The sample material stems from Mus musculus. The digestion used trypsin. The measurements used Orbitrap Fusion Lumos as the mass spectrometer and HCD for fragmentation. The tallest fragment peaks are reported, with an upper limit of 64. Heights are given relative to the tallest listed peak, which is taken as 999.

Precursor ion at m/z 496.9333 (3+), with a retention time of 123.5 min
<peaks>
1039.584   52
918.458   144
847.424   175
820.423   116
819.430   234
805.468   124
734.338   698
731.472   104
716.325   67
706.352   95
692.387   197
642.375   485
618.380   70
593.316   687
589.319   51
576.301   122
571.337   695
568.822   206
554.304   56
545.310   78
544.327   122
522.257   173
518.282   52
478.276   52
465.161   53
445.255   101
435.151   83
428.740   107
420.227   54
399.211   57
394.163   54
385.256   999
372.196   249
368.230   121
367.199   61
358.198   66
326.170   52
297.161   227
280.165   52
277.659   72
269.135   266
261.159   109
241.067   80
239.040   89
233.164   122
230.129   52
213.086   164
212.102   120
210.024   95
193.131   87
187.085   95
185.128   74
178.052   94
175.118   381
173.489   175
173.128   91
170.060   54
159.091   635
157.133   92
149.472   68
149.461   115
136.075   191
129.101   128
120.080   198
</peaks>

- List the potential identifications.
  1) KTEYPDIAWPLR	high

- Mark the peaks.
  385.26,y(3)
734.34,b(6)
571.34,y(4)
159.09,W immonium
642.38,y(5)
175.12,y(1)
819.43,a(7)
136.08,Y immonium
847.42,b(7)
522.26,b(4)
213.09,internal PD
918.46,b(8)
368.23,y(3)-NH3
157.13,internal IA-CO
193.13,y(3)++
185.13,internal IA
277.66,y(4)-NH3++
716.33,b(6)-H2O
554.30,y(4)-NH3
394.16,internal TEY
326.17,internal PDI

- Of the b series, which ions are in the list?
  b4, b6, b7 and b8.